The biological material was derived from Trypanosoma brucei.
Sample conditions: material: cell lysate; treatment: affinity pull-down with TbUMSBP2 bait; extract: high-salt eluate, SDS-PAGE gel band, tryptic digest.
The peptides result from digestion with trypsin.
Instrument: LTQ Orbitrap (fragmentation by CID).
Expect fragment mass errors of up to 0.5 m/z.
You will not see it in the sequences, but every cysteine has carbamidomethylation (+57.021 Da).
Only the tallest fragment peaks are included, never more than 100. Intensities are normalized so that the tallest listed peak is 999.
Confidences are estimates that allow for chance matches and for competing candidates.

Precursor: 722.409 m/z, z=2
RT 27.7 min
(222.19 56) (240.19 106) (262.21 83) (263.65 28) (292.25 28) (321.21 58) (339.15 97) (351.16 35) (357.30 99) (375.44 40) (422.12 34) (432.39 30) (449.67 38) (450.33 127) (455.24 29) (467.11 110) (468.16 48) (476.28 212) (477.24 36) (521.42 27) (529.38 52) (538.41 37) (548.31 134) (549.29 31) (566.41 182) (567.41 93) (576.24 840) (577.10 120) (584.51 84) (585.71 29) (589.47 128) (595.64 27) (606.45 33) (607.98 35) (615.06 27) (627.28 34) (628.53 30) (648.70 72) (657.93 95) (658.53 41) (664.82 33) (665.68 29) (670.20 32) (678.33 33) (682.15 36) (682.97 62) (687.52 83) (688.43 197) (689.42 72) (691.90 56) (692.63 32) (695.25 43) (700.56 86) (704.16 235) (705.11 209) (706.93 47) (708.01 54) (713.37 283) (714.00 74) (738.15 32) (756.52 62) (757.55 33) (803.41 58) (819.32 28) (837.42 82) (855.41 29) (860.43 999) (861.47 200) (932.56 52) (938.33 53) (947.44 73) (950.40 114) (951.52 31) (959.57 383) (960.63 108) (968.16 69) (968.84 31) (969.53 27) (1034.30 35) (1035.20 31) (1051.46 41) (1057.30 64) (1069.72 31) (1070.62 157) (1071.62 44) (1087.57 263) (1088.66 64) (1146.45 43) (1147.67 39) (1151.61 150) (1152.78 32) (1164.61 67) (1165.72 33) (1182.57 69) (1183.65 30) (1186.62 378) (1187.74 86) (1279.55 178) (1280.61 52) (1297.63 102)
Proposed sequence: EKVQVGDVITIDK
How sure: confident, 99%
Modifications: none | Elemental formula: C63H110N16O22 | Explained intensity: 49% | Bond coverage: 11 of 12 | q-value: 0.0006 | From protein: RuvB-like helicase (Tb04.29M18.640, Q583J3) | Position in protein: 186-198 | Organism: Trypanosoma brucei | Order not shown by the fragments: T10-I11
Matched peaks: 240.19 [b2-H2O]; 262.21 [y2]; 339.15 [b3-H2O]; 357.30 [b3]; 476.28 [y4]; 477.24 [y4 13C]; 566.41 [b5-H2O]; 589.47 [y5]; 657.93 [y12²⁺]; 688.43 [y6]; 689.42 [y6 13C]; 713.37 [precursor-H2O²⁺]; 756.52 [b7]; 757.55 [b7 13C]; 803.41 [y7]; 837.42 [b8-H2O]; 855.41 [b8]; 860.43 [y8]; 861.47 [y8 13C]; 959.57 [y9]; 960.63 [y9 13C]; 1070.62 [y10-NH3]; 1071.62 [y10-NH3 13C]; 1087.57 [y10]; 1088.66 [y10 13C]; 1164.61 [b11-H2O]; 1186.62 [y11]; 1187.74 [y11 13C]; 1297.63 [b12]